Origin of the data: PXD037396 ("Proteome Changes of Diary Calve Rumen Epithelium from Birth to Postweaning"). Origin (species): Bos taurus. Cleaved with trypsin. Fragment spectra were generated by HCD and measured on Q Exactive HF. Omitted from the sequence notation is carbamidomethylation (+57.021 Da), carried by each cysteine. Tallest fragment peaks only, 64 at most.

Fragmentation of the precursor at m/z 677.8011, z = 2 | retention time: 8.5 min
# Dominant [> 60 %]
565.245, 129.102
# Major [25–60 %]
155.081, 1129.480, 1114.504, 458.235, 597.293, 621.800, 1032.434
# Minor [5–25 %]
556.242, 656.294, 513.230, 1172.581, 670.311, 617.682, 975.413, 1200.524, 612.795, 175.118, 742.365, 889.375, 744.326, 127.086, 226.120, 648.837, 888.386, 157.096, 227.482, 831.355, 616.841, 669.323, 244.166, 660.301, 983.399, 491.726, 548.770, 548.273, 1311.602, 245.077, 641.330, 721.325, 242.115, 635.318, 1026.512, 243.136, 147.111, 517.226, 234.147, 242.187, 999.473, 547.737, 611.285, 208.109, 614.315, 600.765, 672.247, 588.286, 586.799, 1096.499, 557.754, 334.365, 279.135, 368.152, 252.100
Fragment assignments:
y1 175.118
y4 458.235
y8 744.326
y9 831.355
y10 888.386
y11 975.413
y12 1032.434
y13 1129.480
y13²⁺ 565.245
y14 1200.524
y14²⁺ 600.765
b2 155.081
b3 226.120
b8 611.285
y5-NH3 556.242
b3-H2O 208.109
a2 127.086
internal PGS 242.115
Proposed peptide: GPAPGSGSGGGDGPER, probability 0.99
Modified residues: none | Calculated mass: 1353.5909 Da | Precursor error: -2.4 ppm | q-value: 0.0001 | Order not fixed by the main ion series: G1-P2, G9-D12, G13-E15